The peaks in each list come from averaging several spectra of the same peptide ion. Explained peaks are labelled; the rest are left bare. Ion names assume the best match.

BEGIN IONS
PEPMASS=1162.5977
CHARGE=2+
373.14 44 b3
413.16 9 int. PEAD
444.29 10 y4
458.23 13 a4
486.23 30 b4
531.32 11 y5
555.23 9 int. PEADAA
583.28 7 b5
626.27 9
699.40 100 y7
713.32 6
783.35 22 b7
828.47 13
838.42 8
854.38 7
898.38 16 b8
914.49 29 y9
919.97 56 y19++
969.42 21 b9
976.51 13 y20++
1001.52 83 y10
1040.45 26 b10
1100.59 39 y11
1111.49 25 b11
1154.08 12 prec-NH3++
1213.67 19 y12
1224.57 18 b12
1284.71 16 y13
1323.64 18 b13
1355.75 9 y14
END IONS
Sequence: AWDLPEADAAALVSSQPASGIVR - 0.99
Intensity explained: 94%
Backbone bonds with an ion: 14 of 22
Order taken from the database: A1-D3, E6-A7, S15-Q16, P17-A18, G20-R23

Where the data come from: The sample is from Zea mays. Frag. method: CID.